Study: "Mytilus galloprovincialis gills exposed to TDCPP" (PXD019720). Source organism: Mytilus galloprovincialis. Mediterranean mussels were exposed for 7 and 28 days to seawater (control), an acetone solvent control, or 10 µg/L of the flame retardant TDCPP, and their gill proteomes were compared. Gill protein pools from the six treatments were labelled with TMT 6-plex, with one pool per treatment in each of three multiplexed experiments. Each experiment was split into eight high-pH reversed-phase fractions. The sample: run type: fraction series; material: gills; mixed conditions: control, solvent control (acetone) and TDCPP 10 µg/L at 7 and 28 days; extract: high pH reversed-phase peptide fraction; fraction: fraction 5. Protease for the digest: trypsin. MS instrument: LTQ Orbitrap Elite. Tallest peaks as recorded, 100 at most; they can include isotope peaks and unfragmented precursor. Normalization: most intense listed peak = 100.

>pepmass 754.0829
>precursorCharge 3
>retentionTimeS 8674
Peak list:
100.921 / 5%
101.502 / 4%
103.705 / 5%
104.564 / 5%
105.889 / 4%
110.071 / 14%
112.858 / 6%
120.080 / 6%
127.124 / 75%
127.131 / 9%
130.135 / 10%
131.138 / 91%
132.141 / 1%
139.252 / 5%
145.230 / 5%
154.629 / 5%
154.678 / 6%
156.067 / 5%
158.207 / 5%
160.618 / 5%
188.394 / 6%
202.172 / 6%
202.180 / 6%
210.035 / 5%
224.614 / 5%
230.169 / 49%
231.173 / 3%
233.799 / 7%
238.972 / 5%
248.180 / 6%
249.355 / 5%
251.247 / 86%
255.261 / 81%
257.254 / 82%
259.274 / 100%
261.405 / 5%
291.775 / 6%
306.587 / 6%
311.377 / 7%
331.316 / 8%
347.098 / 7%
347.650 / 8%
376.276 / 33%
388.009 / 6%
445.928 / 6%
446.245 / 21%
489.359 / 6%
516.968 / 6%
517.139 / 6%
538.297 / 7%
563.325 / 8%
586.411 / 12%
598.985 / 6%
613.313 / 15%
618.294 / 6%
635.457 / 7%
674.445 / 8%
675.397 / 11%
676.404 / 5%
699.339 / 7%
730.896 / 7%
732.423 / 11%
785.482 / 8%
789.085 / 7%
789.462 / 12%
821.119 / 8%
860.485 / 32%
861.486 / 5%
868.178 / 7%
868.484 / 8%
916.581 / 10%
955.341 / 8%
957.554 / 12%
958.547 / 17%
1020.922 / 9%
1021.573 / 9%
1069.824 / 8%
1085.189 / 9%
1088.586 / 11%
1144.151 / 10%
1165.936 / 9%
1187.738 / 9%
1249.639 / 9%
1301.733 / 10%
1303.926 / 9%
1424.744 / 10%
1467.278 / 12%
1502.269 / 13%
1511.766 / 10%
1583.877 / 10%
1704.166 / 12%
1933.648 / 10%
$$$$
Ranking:
1) [TMT6plex]-GQFIGQIDAGSPADAGGLK[TMT6plex] | highly likely
Modified residues: a TMT 6/10/11-plex tag on the N-terminus and a TMT 6/10/11-plex tag on K19 | Calculated mass: 2259.2265 Da | Matched intensity: 31% | Cleavages seen: 9 of 18 | Taxon: Mytilus galloprovincialis | Neutral mass: 2259.227 Da | Order not fixed by the main ion series: G1-I4, I7-D8, A9-S11, P12-A13, A15-G17
Fragment assignments:
m/z 376.276: y1
m/z 489.359: y2
m/z 674.445: y5
m/z 789.462: y6
m/z 957.554: y8
m/z 675.397: b4
m/z 732.423: b5
m/z 860.485: b6
m/z 1088.586: b8
m/z 1511.766: y14-NH3
m/z 120.080: imm F
m/z 230.169: intact tag
m/z 127.124: reporter ion
m/z 127.131: reporter ion
m/z 130.135: reporter ion
m/z 131.138: reporter ion
m/z 132.141: reporter ion isotope
m/z 231.173: intact tag isotope
m/z 676.404: b4 isotope
m/z 861.486: b6 isotope